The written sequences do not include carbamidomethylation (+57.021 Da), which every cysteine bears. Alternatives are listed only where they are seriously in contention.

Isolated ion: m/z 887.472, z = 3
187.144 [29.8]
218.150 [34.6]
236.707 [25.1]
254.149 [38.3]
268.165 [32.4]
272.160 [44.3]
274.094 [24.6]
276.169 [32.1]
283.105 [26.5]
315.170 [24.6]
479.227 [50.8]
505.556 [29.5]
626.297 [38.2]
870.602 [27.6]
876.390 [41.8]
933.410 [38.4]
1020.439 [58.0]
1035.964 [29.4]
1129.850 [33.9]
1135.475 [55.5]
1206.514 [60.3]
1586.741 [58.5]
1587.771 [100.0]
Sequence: VATLSTLLFKPAVIADSGSYFCTAK
P(correct): 0.90
Modified residues: only the fixed ones; Chemical formula: C122H194N28O36S; Monoisotopic mass: 2659.3931 Da; Explained intensity: 62%; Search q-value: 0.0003
Peak annotations:
218.150  y2
254.149  b3-H2O
268.165  internal PAV
272.160  b3
276.169  internal FK
479.227  y4
626.297  y5
876.390  y7
933.410  y8
1020.439  y9
1135.475  y10
1206.514  y11
1586.741  y15

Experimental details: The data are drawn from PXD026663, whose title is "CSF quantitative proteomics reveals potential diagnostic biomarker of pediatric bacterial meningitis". Sample source (organism): Homo sapiens. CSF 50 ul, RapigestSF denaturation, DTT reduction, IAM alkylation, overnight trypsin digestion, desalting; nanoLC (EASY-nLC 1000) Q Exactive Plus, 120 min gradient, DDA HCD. Sample conditions: material: cerebrospinal fluid. The sample was digested using trypsin. These are deconvoluted peaks, so an ion of higher charge, the precursor included, can appear at its 1+ m/z.